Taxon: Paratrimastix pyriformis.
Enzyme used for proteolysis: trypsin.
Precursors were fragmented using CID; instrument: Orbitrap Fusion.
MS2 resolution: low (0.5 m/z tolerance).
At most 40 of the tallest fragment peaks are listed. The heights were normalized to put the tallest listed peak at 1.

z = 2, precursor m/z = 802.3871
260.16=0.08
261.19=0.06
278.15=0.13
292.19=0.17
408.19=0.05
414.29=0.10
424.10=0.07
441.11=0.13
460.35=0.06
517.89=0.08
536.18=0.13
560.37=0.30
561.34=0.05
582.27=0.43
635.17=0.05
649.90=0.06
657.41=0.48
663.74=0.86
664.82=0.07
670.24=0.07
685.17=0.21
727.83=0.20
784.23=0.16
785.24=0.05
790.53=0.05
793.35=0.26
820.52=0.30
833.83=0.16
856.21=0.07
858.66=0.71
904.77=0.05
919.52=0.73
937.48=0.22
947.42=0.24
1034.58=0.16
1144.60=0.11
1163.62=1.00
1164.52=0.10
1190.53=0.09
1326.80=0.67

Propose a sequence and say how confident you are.
[+229.1629]-AIGWYVDEYQM 0.99

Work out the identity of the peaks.
278.15 is y2; 441.11 is y3; 685.17 is y5; 784.23 is y6; 947.42 is y7; 1190.53 is y9; 414.29 is b2; 657.41 is b4; 820.52 is b5; 919.52 is b6; 1034.58 is b7; 1163.62 is b8; 1326.80 is b9; 260.16 is y2-H2O; 424.10 is y3-NH3; 793.35 is p-H2O^2+; 785.24 is y6 13C; 1164.52 is b8 13C

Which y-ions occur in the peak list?
y2, y3, y5, y6, y7 and y9.

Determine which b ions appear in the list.
b2, b4, b5, b6, b7, b8 and b9.